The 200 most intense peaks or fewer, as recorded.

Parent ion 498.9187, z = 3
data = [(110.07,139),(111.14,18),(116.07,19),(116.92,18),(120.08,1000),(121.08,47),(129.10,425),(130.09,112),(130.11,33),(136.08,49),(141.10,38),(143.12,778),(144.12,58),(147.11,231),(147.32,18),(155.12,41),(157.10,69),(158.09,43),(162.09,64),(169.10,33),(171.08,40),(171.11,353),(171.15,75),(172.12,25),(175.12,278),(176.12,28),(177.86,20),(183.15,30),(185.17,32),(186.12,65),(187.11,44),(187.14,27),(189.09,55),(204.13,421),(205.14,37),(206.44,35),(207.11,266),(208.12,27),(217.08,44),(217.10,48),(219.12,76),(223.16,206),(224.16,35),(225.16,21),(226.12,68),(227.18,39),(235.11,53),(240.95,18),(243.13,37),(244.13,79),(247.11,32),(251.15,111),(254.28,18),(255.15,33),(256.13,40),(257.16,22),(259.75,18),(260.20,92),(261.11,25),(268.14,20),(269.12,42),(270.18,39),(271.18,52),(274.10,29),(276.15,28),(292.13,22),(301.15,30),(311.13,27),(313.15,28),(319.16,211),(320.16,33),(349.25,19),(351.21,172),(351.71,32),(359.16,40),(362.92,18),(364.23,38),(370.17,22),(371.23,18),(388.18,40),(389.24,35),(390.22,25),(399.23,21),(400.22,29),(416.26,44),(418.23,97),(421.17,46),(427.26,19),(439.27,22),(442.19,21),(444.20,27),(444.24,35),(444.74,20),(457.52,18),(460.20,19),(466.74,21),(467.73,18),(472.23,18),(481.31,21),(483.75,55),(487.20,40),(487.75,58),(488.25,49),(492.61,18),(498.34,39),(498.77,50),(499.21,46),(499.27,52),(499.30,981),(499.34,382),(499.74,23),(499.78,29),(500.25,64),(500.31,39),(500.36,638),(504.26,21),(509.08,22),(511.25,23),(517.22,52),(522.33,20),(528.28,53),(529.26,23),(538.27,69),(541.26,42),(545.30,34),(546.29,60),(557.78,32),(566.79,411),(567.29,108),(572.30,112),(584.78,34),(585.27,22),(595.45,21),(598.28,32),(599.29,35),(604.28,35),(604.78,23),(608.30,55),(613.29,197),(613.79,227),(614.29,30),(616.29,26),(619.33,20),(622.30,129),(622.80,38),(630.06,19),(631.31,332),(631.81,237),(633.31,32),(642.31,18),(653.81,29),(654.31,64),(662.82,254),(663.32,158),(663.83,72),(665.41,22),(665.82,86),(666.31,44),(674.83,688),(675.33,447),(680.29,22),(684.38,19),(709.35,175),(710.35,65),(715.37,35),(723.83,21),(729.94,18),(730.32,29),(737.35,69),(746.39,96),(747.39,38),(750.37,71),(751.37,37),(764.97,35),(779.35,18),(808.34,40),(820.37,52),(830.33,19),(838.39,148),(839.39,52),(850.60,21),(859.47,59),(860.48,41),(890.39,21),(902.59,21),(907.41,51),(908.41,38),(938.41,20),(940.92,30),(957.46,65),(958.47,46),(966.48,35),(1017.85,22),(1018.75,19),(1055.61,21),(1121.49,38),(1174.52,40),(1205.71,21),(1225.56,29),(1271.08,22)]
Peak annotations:
ion	m/z
y1 +K	147.11
y2 +G	204.13
y3 +N[Deamidated]	319.16
y4 +V	418.23
y5 +Q	546.29
y6 +Y	709.35
y7 +E	838.39
y8 +K	966.48
y8++	483.75
y9++ +D	541.26
y10++ +S	584.78
y11 +G	1225.56
y11++	613.29
y12++ +V	662.82
b2 +AV	171.11
b3 +V	270.18
b6 +GSD	529.26
b13++	674.83
y1-H2O	129.10
y1-NH3	130.09
y2-H2O	186.12
y2-NH3	187.11
y3-H2O	301.15
y4-H2O	400.22
y11-H2O++	604.28
y12-H2O++	653.81
y12-NH3++	654.31
b6-H2O	511.25
b13-H2O++	665.82
b13-NH3++	666.31
a2	143.12
int(VGS-H2O)	226.12
int(VGS)	244.13
int(VGSD)	359.16
int(GSDK)	388.18
int(EYQ)	421.17
int(SDKE)	460.20
immonium Y	136.08
y1-H2O iso1	130.11
a2 iso1	144.12
b2 iso1	172.12
y2 iso1	205.14
y3 iso1	320.16
y10++ iso1	585.27
y11-H2O++ iso1	604.78
y11++ iso1	613.79
y11++ iso2	614.29
y12++ iso1	663.32
y12++ iso2	663.83
b13++ iso1	675.33
y6 iso1	710.35
y7 iso1	839.39
Peptide: AVVGSDKEYQVN[Deamidated]GK 0.99
Modified residues: deamidation on N12
Elemental formula: C64H103N17O24
Calculated mass: 1493.7362 Da
Species: Homo sapiens

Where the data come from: Sample organism: Homo sapiens. Sample details: clinical group: histologically normal; time: adult; material: retina; extract: basic reversed-phase peptide fractionation; method: basic reversed-phase fractionation, LTQ Orbitrap Elite; fraction: 16. Fragmentation: HCD.